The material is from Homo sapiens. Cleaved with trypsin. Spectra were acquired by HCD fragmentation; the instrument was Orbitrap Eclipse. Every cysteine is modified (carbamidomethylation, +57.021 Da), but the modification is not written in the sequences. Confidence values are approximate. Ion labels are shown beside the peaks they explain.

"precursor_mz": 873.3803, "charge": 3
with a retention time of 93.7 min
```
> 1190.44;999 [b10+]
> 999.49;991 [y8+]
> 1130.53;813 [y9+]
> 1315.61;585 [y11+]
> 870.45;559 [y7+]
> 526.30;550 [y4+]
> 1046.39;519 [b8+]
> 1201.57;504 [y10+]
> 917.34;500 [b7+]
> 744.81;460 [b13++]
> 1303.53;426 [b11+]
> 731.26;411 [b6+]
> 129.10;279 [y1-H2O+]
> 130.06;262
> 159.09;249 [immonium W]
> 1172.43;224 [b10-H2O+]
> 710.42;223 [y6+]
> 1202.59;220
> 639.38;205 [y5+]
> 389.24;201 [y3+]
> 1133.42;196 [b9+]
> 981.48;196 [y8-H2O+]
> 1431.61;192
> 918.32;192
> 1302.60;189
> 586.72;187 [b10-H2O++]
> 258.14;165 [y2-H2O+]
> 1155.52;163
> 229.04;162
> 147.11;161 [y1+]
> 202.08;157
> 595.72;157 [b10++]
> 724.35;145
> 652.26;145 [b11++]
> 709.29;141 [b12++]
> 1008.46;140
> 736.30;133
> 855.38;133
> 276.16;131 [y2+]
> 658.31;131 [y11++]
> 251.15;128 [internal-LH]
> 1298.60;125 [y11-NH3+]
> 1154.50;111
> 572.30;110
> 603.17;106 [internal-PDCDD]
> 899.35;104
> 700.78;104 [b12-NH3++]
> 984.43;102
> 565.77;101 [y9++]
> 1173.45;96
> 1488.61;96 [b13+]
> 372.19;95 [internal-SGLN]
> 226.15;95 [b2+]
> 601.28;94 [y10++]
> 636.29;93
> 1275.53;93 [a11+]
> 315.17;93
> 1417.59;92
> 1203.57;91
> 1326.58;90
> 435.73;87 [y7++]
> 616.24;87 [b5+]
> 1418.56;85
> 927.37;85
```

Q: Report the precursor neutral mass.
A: Neutral mass = 3 × (m/z − 1.00728) = 2617.119 Da.

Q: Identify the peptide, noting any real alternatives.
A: KPDCDDWESGLNAMECALHLEK
Estimated confidence: 99%

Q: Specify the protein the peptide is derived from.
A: Ferritin heavy chain (FTH1, P02794), residues 88 to 109.

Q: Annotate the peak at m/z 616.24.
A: m/z 616.24 corresponds to b5+, i.e. the first 5 residues (KPDCD), charge 1+.

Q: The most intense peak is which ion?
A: Peak at m/z 1190.44, assigned b10+: the first 10 residues (KPDCDDWESG), charge 1+.